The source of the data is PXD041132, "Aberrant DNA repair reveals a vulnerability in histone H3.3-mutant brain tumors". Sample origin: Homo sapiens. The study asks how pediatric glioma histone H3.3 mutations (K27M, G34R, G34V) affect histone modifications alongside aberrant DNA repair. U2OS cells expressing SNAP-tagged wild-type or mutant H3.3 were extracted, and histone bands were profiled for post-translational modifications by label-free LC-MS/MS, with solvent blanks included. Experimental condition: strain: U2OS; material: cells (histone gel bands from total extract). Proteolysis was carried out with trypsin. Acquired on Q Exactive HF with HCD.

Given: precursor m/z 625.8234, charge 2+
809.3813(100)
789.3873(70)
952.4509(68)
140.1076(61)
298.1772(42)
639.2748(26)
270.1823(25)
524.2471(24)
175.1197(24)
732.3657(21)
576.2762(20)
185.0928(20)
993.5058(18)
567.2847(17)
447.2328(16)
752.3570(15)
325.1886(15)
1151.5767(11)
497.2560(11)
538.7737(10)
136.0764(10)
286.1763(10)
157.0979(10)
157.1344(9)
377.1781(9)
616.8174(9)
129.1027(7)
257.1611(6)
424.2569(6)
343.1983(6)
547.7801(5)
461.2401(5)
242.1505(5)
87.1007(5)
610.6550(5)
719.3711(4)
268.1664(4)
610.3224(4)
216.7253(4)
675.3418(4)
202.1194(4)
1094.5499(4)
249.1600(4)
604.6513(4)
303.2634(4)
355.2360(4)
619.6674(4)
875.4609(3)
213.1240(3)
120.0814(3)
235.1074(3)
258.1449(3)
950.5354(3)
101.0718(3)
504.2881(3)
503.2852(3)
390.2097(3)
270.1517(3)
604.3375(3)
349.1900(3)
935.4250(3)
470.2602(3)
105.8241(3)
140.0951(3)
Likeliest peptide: VGTK[Propionyl]GLDFSDR [probable]
PTMs: propionylation on K4
Elemental formula: C54H87N15O19
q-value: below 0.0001
From protein: Dynactin subunit 2 (DCTN2, Q13561)
Species: Homo sapiens
Order not fixed by the main ion series: S9-D10
Assignments: y1 +R = 175.1197 | y3 +SD = 377.1781 | y4 +F = 524.2471 | y5 +D = 639.2748 | y6 +L = 752.3570 | y7 +G = 809.3813 | y8 +K[Propionyl] = 993.5058 | y8(2+) = 497.2560 | y9 +T = 1094.5499 | y9(2+) = 547.7801 | y10 +G = 1151.5767 | b2 +VG = 157.0979 | b3 +T = 258.1449 | b10(2+) = 538.7737 | y10-H2O(2+) = 567.2847 | b4-H2O = 424.2569 | b6-NH3(2+) = 298.1772 | a2 = 129.1027 | precursor-H2O(2+) = 616.8174 | internal FS = 235.1074 | internal K[Propionyl]G = 242.1505 | internal TK[Propionyl]-H2O = 268.1664 | internal TK[Propionyl] = 286.1763 | internal GTK[Propionyl]-H2O = 325.1886 | internal GTK[Propionyl] = 343.1983 | internal K[Propionyl]GL = 355.2360 | internal K[Propionyl]GLD = 470.2602 | Imm-F = 120.0814